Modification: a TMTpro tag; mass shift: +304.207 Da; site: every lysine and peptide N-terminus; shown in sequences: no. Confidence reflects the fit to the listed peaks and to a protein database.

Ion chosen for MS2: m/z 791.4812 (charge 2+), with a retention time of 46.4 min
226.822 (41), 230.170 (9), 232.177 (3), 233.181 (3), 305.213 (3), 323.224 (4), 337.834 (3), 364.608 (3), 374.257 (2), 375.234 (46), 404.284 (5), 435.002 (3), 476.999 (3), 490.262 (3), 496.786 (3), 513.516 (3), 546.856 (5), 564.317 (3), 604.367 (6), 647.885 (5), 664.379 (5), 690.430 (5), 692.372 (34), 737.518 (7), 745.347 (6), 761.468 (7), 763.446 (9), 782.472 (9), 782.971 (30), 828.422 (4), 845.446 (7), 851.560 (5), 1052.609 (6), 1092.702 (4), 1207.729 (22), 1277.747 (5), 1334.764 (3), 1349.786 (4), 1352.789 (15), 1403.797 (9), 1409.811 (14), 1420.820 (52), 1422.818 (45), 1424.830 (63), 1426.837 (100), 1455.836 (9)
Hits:
1. KNLQDSLR (confidence 0.95)
PTMs: only the fixed ones; Calculated mass: 1580.9495 Da; Bonds covered: 5 of 7; Residues the ladder does not order: L3-Q4, L7-R8
Assignments: 305.213 cleaved tag, 375.234 y3, 490.262 y4, 546.856 b4 2+, 604.367 b5 2+, 647.885 b6 2+, 737.518 b1, 782.472 p-H2O 2+, 782.971 p-NH3 2+, 828.422 y7-NH3, 845.446 y7, 851.560 b2, 1092.702 b4, 1207.729 b5

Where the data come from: The protease used was trypsin. The mass spectrometer used for acquisition was Orbitrap Fusion Lumos.